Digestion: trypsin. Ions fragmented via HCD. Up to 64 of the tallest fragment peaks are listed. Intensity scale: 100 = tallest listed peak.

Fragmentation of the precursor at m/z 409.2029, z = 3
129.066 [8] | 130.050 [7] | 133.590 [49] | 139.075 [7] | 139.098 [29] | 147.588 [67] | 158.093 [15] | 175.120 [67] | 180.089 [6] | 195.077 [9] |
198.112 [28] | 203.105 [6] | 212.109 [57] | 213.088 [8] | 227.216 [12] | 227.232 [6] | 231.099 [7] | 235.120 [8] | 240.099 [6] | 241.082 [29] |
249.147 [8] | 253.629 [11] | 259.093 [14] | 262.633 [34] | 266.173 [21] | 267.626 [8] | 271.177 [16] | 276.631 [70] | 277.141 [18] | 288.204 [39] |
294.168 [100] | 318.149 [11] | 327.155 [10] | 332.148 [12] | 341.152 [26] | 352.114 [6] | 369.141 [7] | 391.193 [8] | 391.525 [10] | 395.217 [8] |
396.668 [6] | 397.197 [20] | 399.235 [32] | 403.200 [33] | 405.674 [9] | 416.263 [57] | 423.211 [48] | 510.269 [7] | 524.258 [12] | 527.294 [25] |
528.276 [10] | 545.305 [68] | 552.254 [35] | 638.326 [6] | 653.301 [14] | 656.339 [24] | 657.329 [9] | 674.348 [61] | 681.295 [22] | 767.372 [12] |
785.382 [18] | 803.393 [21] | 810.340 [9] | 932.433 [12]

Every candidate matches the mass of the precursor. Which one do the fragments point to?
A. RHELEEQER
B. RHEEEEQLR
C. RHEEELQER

Candidate B. For the b and y ions, the match counts are 7 for A, 17 for B and 13 for C.

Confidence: 0.99
Peak annotations:
139.075,b(2)-NH3^2+
147.588,b(2)^2+
158.093,y(1)-NH3
175.120,y(1)
203.105,b(3)-H2O^2+
212.109,b(3)^2+
231.099,EE-CO internal
241.082,EE-H2O internal
259.093,EE internal
266.173,a(2)
267.626,b(4)-H2O^2+
271.177,y(2)-NH3
276.631,b(4)^2+
277.141,b(2)-NH3
288.204,y(2)
294.168,b(2)
332.148,b(5)-H2O^2+
341.152,b(5)^2+
395.217,a(3)
396.668,b(6)-H2O^2+
399.235,y(3)-NH3
403.200,prec-H2O^3+
405.674,b(6)^2+
416.263,y(3)
423.211,b(3)
524.258,a(4)
527.294,y(4)-H2O
528.276,y(4)-NH3
545.305,y(4)
552.254,b(4)
653.301,a(5)
656.339,y(5)-H2O
674.348,y(5)
681.295,b(5)
785.382,y(6)-H2O
803.393,y(6)
810.340,b(6)
932.433,y(7)